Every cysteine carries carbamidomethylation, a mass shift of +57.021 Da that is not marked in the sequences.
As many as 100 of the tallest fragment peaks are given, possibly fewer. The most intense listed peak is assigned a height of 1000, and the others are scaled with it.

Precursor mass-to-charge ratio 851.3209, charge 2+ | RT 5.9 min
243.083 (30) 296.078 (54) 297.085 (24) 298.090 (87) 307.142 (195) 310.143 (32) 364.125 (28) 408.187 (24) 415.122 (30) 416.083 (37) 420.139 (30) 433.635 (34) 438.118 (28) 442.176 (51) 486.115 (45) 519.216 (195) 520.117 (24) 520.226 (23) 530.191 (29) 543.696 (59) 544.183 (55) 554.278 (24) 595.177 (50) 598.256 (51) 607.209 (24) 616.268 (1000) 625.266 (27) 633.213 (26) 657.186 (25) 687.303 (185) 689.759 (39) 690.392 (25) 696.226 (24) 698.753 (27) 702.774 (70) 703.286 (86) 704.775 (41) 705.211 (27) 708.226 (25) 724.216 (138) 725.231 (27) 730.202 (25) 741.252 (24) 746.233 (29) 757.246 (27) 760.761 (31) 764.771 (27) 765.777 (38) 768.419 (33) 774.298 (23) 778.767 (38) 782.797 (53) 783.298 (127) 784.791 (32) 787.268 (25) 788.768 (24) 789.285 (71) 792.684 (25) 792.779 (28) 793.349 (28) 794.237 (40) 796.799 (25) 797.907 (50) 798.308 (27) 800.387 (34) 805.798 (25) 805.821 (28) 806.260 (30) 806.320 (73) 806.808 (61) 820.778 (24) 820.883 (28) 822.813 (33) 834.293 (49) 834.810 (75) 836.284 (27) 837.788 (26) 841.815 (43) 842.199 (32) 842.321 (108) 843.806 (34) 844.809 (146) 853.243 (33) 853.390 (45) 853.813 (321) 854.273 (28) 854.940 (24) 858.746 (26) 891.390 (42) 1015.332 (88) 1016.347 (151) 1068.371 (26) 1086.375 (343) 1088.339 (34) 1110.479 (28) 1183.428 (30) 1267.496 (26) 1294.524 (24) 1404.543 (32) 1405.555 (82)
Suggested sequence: HCHCESGFAPPDCK
Posterior probability: 99%
Mods: only the fixed ones; Calculated monoisotopic mass: 1700.6494 Da; Precursor error: -13.0 ppm; Bonds covered: 10 of 13; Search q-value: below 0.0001
Fragment matches: {"b2": 298.09, "y2": 307.14, "y4": 519.22, "b9^2+": 543.70, "b4": 595.18, "y5-H2O": 598.26, "y5": 616.27, "y6": 687.30, "a5": 696.23, "y12^2+": 702.77, "b5": 724.22, "y13^2+": 782.80, "precursor-H2O^2+": 842.32, "y8": 891.39, "b8": 1015.33, "b9-H2O": 1068.37, "b9": 1086.38, "b10": 1183.43, "y11": 1267.50, "y12": 1404.54}

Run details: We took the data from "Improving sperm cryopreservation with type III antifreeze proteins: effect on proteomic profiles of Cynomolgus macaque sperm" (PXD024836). Conditions of this sample: organism: Macaca fascicularis; material: sperm. Protease used: trypsin. The mass spectrometer was timsTOF Pro.